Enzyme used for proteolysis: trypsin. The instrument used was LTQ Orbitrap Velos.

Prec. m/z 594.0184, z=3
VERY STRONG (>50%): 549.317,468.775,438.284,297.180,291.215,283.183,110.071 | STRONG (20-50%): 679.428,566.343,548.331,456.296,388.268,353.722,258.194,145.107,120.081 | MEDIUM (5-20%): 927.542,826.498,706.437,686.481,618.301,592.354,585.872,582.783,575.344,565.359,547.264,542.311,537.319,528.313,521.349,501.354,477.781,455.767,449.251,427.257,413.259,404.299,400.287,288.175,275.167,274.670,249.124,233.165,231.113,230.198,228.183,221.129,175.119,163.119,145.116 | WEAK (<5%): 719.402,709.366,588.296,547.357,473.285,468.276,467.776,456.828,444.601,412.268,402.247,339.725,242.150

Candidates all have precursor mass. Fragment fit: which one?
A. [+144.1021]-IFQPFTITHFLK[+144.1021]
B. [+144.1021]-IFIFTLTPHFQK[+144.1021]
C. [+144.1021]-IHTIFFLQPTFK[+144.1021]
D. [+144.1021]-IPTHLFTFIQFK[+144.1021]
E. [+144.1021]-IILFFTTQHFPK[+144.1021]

[+144.1021]-IPTHLFTFIQFK[+144.1021], labeled D. Match counts for b and y ions: 3 for A, 3 for B, 3 for C, 13 for D and 3 for E.

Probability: 0.99
Labelled peaks: y1 (291.215) | y2 (438.284) | y3 (566.343) | y4 (679.428) | y5 (826.498) | y6 (927.542) | b1 (258.194) | b3 (456.296) | b4(2+) (297.180) | b5 (706.437) | b5(2+) (353.722) | b6(2+) (427.257) | b7(2+) (477.781) | y3-H2O (548.331) | y3-NH3 (549.317) | y6-NH3(2+) (455.767) | b4-H2O (575.344) | b4-H2O(2+) (288.175) | b7-H2O(2+) (468.775) | b8-H2O(2+) (542.311) | a1 (230.198) | internal-FT-CO (221.129) | internal-FT-H2O (231.113) | internal-IQ (242.150) | internal-FT (249.124) | internal-PTHL (449.251) | imm(H) (110.071) | imm(F) (120.081) | whole tag (145.107)